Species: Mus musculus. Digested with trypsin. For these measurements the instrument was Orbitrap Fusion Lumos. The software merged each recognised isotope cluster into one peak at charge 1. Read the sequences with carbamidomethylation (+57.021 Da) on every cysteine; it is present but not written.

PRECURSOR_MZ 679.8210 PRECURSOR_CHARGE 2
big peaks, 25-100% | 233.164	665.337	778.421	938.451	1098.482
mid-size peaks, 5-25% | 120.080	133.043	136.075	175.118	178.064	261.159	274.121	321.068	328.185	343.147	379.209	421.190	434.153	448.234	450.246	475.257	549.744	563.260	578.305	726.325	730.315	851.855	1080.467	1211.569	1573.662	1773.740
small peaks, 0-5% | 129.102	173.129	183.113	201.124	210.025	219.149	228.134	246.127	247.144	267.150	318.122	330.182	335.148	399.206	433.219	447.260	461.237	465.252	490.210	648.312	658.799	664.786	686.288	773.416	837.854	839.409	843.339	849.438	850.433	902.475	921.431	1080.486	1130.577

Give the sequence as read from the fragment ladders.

A precursor at m/z 679.8210 with charge 2+ means a neutral mass of 1357.627 Da.

Start at 19.018 (water plus a proton) and follow the y series from the C-terminus:
y1 175.118: +156.100 = R
y3 379.209: +204.091 = a mass that would fit F + G
y4 450.246: +71.037 = A
y5 578.305: +128.059 = Q
y6 665.337: +87.032 = S
y7 778.421: +113.084 = L/I
y8 938.451: +160.030 = C(+57.02)
y9 1098.482: +160.031 = C(+57.02)
y10 1211.569: +113.087 = L/I
Mass difference, last y ion to MH+: 147.07 = F

The b ladder begins at 1.007 (a proton) and is read from the N-terminus:
b2 261.159: +260.152 = a mass that would fit F + L/I
b3 421.190: +160.031 = C(+57.02)

Together the steps give FLCCLSQA(204.091 Da)R, with each open stretch written as its mass. Leu and Ile weigh the same, so both are written L.

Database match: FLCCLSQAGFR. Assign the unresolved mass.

GF accounts for the 204.091 gap (calc. 204.090).
Calculated mass 1357.627 Da; observed 1357.627 Da.

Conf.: confident
Fragment ions: 1098.482 (y9), 938.451 (y8), 665.337 (y6), 778.421 (y7), 233.164 (a2), 120.080 (F immonium), 450.246 (y4), 261.159 (b2), 133.043 (C(cam) immonium), 578.305 (y5), 549.744 (y9²⁺), 321.068 (internal-CC), 379.209 (y3), 175.118 (y1), 1080.467 (y9-H2O), 421.190 (b3), 434.153 (internal-LCC), 1211.569 (y10), 274.121 (internal-LC), 648.312 (y6-NH3), 921.431 (y8-NH3), 183.113 (internal-LS-H2O), 201.124 (internal-LS), 246.127 (internal-LC-CO), 173.129 (internal-LS-CO), 433.219 (y4-NH3)